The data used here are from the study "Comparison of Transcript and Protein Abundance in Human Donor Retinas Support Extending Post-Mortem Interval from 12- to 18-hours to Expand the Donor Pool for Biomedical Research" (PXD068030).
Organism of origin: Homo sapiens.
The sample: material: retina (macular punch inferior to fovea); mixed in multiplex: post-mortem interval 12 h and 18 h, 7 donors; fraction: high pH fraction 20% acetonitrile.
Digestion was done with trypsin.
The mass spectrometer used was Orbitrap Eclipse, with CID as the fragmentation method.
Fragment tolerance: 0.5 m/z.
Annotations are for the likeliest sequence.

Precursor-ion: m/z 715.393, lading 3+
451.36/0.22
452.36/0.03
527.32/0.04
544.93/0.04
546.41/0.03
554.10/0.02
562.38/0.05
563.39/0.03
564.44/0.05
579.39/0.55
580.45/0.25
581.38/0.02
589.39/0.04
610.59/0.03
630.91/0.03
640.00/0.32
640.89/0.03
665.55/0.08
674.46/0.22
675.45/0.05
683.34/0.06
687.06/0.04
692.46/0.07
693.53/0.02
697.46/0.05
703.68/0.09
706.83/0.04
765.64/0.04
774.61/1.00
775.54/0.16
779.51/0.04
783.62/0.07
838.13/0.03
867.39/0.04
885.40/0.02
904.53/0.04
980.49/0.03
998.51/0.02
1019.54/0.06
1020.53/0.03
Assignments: 774.61 is b12-H2O++; 579.39 is y2; 640.00 is b9++; 580.45 is y2 13C; 674.46 is y3-H2O or b10-H2O++; 451.36 is y1; 692.46 is y3; 683.34 is b10++; 1019.54 is b6; 562.38 is y2-NH3; 589.39 is b8++; 779.51 is y4; 452.36 is y1 13C; 1020.53 is b6 13C; 693.53 is y3 13C
Interpretation: (tmtpro)-ELDEDISATSSIQK(tmtpro)
Chance of being right: 90%
Not ruled out: none found
Formula: C79[13C]14H156N18[15N]4O34
Backbone bonds with an ion: 7 of 13
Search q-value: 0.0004
Source protein: Ankyrin-2 (ANK2, Q01484)
Residues: 2860-2873
Precursor neutral mass: 2143.157 Da